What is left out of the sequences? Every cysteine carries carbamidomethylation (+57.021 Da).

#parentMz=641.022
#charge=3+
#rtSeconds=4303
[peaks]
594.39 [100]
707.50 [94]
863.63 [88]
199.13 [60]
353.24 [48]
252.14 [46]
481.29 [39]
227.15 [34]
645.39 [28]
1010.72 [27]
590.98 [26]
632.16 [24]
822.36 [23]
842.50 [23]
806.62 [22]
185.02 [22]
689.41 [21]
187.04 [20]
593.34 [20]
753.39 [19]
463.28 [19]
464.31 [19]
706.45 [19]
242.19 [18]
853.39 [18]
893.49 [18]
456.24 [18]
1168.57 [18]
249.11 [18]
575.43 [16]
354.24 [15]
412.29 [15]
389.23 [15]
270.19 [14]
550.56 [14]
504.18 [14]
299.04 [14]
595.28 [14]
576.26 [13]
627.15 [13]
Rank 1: LLYDTFSAFGVILQTPK(+8) [99%]
Modified residues: a heavy SILAC label on K17; Formula: C86[13C]6H141N17[15N]2O25; Calculated mass: 1920.0488 Da; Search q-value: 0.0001; Organism: Homo sapiens; Neutral mass: 1920.044 Da; Order taken from the database: Y3-F6, S7-A8, P16-K17
Labelled peaks: [(199.13, "a2+"), (227.15, "b2+"), (252.14, "y2+"), (353.24, "y3+"), (354.24, "y3+ isotope"), (456.24, "b8++"), (463.28, "y4-H2O+"), (464.31, "y4-NH3+"), (481.29, "y4+"), (594.39, "y5+"), (595.28, "y5+ isotope"), (689.41, "y6-H2O+"), (707.50, "y6+"), (753.39, "b6+"), (806.62, "y7+"), (822.36, "b7-H2O+"), (863.63, "y8+"), (893.49, "b8-H2O+"), (1010.72, "y9+"), (1168.57, "y11+")]

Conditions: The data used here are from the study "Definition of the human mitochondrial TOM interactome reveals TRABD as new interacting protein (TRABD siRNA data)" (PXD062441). This sample is of Homo sapiens origin. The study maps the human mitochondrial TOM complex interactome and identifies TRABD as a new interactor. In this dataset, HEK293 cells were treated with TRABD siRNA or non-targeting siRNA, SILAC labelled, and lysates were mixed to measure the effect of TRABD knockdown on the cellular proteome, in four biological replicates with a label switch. Sample details: strain: HEK293 Flp-In T-REx; material: whole cell lysate; medium: SILAC DMEM high glucose with 10% dialyzed FBS; time: 72 h after siRNA transfection; silac mix: TRABD siRNA versus non-targeting siRNA. Digestion: trypsin. Peptides were fragmented with HCD and the spectra were recorded on Orbitrap Ascend. Fragment tolerance: 0.5 m/z.